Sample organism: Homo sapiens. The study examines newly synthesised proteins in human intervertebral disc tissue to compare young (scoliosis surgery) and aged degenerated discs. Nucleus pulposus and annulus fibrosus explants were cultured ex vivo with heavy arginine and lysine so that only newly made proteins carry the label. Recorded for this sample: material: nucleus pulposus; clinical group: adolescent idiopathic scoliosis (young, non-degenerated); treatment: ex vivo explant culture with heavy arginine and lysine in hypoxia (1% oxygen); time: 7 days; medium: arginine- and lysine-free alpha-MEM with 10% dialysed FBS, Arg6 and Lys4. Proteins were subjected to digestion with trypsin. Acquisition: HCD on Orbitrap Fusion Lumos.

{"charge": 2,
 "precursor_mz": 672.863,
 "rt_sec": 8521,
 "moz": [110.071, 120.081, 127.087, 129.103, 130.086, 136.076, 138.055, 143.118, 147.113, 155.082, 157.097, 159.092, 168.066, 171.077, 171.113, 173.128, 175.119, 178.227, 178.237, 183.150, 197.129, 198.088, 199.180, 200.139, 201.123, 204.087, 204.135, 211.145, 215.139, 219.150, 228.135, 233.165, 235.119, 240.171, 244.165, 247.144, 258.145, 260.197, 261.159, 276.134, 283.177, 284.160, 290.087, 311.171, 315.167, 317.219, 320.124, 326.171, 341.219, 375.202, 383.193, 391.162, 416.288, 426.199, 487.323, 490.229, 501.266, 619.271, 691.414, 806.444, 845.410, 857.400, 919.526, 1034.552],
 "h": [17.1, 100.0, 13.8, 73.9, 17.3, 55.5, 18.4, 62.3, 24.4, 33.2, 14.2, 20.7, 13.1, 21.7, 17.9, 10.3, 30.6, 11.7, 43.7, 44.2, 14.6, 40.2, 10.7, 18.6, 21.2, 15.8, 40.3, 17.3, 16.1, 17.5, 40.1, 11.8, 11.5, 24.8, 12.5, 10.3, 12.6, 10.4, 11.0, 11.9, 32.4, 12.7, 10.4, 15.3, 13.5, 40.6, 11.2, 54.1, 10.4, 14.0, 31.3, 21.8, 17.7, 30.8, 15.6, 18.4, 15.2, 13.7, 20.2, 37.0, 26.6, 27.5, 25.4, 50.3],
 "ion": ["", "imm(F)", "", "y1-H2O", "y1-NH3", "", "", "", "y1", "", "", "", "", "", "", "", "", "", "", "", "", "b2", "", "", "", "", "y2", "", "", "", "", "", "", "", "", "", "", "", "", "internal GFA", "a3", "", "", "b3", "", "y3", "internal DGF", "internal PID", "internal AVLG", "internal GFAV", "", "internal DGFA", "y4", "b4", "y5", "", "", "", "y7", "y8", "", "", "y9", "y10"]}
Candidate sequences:
- [Carbamyl]-GPIDIDGFAVLGK, 85%
Modifications: carbamylation on the N-terminus; Formula: C61H97N15O19; Monoisotopic mass: 1343.7085 Da; Cleavages seen: 10 of 12; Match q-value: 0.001; Measured neutral mass: 1343.711 Da; Residues the ladder does not order: G1-P2, G7-F8